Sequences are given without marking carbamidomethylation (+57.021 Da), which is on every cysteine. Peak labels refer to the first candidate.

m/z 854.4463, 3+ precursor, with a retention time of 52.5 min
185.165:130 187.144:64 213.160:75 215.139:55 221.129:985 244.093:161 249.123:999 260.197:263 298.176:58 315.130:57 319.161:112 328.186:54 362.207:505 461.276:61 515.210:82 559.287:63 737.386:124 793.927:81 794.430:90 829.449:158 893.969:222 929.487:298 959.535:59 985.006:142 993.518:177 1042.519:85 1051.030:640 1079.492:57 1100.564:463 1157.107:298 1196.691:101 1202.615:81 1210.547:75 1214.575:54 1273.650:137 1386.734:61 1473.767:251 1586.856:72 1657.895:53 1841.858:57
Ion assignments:
260.197 y2 +LK
959.535 y8
1202.615 y10 +NE
1273.650 y11 +A
1386.734 y12 +L
737.386 y13²⁺ +S
1586.856 y14 +I
793.927 y14²⁺
1657.895 y15 +A
829.449 y15²⁺
893.969 y16²⁺ +E
929.487 y17²⁺ +A
1051.030 y19²⁺ +DQ
1100.564 y20²⁺ +V
1157.107 y21²⁺ +L
249.123 b2 +TF
362.207 b3 +L
461.276 b4 +V
1473.767 b14
993.518 b18²⁺
1042.519 y19-NH3²⁺
985.006 b18-NH3²⁺
221.129 a2
185.165 internal LV-CO
213.160 internal LV
244.093 internal DQ
315.130 internal DQA
328.186 internal LVD
794.430 y14²⁺ 13C
Match: TFLVDQAEAISLANENRLNSDLK
Est. probability: 0.99
Modified residues: none; Chemical formula: C110H181N31O39; Share of listed intensity explained: 90%; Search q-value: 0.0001; Protein match: Sll1390 protein (sll1390, P74145); Position in protein: 61-83; Residues whose order the peaks leave open: T1-F2, D5-Q6, N16-L18, N19-D21, L22-K23

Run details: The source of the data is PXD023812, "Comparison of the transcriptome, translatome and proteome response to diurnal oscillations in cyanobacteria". Species sampled: Synechocystis sp. PCC 6803 substr. GT-I. Sample conditions: strain: PCC 6803 substrain GT-I; material: cells; medium: BG-11; setting: turbidostat photobioreactor, artificial day-night light regime, 7% CO2. The sample was digested using trypsin. Data were collected with HCD fragmentation on Q Exactive HF.